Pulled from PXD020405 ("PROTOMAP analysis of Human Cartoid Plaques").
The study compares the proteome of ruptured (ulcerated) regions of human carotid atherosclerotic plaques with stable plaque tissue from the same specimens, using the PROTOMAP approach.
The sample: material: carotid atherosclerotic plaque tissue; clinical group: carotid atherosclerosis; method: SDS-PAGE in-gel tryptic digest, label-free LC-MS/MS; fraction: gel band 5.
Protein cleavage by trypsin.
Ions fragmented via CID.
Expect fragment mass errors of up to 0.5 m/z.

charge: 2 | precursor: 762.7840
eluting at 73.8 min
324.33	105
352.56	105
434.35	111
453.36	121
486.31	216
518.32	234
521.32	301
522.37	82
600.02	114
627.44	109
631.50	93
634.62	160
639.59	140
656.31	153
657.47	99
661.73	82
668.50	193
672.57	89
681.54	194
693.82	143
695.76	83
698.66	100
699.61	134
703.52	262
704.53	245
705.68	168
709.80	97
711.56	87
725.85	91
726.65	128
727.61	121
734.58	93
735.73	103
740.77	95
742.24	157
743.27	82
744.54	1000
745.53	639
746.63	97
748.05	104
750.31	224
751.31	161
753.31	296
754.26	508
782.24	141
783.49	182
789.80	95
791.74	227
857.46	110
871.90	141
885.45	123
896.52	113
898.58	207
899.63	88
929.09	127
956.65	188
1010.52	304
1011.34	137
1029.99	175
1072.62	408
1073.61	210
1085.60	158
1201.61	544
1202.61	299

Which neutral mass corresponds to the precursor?
Result 1523.553 Da; calc: (m/z − 1.00728) × 2.

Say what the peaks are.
{"1201.61": "y(9)", "754.26": "prec-H2O++", "1072.62": "y(8)", "521.32": "y(4)", "1202.61": "y(9) isotope", "1073.61": "y(8) isotope", "898.58": "y(7)", "681.54": "y(10)++", "668.50": "y(5)", "783.49": "y(6)", "453.36": "b(3)", "434.35": "y(3)", "857.46": "b(6)", "627.44": "b(4)", "324.33": "b(2)", "899.63": "y(7) isotope", "522.37": "y(4) isotope"}

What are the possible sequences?
YC[+57.0215]EC[+71.0371]DDFSC[+57.0215]VR, good, 90%

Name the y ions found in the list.
y3, y4, y5, y6, y7, y8, y9 and y10.